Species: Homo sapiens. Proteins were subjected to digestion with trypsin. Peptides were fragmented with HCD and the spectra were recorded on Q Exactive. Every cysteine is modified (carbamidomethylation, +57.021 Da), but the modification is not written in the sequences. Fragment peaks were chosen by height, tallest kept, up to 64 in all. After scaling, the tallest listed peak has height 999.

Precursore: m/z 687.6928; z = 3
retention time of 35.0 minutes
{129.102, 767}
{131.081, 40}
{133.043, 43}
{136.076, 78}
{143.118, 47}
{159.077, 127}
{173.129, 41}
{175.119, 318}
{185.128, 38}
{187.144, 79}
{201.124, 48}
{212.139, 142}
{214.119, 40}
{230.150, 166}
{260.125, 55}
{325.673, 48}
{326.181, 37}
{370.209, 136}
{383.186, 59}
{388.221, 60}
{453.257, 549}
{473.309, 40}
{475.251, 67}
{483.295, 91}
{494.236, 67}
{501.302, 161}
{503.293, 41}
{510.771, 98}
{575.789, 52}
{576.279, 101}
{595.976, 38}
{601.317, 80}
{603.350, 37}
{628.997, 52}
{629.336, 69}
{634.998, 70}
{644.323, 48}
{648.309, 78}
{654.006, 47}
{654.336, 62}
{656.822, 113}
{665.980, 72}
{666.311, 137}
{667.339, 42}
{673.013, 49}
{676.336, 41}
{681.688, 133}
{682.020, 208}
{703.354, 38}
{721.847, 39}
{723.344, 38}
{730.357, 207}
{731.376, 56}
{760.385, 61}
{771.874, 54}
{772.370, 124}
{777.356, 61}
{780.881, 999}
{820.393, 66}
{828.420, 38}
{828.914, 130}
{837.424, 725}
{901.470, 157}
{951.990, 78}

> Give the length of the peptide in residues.
Residue count: 17.

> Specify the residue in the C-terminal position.
That is arginine (R).

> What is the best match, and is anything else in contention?
TGTKITFYEDKNFQGRR
Confidence: very high, 99%

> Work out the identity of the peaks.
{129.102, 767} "?"
{131.081, 40} "a2"
{133.043, 43} "?"
{136.076, 78} "immonium Y"
{143.118, 47} "?"
{159.077, 127} "b2"
{173.129, 41} "?"
{175.119, 318} "y1"
{185.128, 38} "?"
{187.144, 79} "?"
{201.124, 48} "?"
{212.139, 142} "TK-H2O internal"
{214.119, 40} "?"
{230.150, 166} "TK internal"
{260.125, 55} "b3"
{325.673, 48} "?"
{326.181, 37} "?"
{370.209, 136} "b4-H2O"
{383.186, 59} "?"
{388.221, 60} "b4"
{453.257, 549} "y7²⁺"
{473.309, 40} "a5"
{475.251, 67} "?"
{483.295, 91} "b5-H2O"
{494.236, 67} "?"
{501.302, 161} "b5"
{503.293, 41} "?"
{510.771, 98} "y8²⁺"
{575.789, 52} "?"
{576.279, 101} "?"
{595.976, 38} "?"
{601.317, 80} "y14³⁺"
{603.350, 37} "?"
{628.997, 52} "?"
{629.336, 69} "?"
{634.998, 70} "y15³⁺"
{644.323, 48} "?"
{648.309, 78} "y10-NH3²⁺"
{654.006, 47} "y16³⁺"
{654.336, 62} "y16³⁺+i"
{656.822, 113} "y10²⁺"
{665.980, 72} "?"
{666.311, 137} "?"
{667.339, 42} "?"
{673.013, 49} "?"
{676.336, 41} "?"
{681.688, 133} "prec-H2O³⁺"
{682.020, 208} "prec-H2O³⁺+i"
{703.354, 38} "?"
{721.847, 39} "y11-NH3²⁺"
{723.344, 38} "?"
{730.357, 207} "y11²⁺"
{731.376, 56} "?"
{760.385, 61} "y6-NH3"
{771.874, 54} "y12-H2O²⁺"
{772.370, 124} "y12-NH3²⁺"
{777.356, 61} "?"
{780.881, 999} "y12²⁺"
{820.393, 66} "?"
{828.420, 38} "?"
{828.914, 130} "?"
{837.424, 725} "?"
{901.470, 157} "y14²⁺"
{951.990, 78} "y15²⁺"